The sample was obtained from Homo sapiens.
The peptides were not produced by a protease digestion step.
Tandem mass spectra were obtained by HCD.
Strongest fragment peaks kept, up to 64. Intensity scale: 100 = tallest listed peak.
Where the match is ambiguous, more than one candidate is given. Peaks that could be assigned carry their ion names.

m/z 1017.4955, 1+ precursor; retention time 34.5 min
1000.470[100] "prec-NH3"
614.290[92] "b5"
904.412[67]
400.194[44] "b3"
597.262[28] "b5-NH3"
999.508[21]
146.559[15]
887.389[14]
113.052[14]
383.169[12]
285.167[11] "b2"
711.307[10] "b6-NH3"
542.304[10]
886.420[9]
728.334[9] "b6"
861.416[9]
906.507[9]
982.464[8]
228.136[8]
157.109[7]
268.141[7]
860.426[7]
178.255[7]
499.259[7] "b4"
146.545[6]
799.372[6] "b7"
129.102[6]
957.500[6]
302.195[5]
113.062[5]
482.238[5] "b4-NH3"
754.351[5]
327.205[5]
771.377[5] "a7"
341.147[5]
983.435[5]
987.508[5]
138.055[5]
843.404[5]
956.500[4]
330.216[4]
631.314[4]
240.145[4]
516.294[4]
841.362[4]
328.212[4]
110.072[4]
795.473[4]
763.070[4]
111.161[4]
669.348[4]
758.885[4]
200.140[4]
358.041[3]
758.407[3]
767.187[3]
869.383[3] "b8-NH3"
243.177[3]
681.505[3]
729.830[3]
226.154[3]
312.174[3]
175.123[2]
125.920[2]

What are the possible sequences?
* RQDVDNASL: 99%

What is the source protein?
Vimentin (VIM, P08670), residues 207 to 215.

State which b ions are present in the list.
b2, b3, b4, b5, b6 and b7.

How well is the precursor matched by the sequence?
Error in ppm: -0.5 (calculated m/z 1017.4960).

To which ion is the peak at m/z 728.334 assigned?
The ion b6 accounts for m/z 728.334: the first 6 residues (RQDVDN), charge 1+.